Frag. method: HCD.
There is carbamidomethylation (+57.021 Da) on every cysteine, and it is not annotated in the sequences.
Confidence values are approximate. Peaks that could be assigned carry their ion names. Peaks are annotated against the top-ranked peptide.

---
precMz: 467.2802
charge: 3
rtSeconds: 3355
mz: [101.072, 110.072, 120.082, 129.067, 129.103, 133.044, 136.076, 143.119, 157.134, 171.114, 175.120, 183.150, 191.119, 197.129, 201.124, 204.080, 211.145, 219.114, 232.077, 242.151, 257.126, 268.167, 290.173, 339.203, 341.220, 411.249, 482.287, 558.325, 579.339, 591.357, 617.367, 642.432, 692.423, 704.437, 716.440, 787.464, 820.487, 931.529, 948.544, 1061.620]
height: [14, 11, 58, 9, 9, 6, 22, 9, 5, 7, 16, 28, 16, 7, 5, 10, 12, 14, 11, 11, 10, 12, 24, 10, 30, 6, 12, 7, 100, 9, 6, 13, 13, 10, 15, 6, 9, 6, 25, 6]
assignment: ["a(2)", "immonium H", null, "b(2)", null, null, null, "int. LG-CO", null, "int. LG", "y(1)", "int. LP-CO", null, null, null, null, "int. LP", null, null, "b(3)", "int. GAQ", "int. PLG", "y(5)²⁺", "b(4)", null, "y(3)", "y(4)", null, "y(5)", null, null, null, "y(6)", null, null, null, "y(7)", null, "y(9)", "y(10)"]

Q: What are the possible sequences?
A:
1) GALPLGAQIPAVHR, firm, 99%

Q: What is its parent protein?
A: FH1/FH2 domain-containing protein 1 (FHOD1, Q9Y613), residues 47 to 60.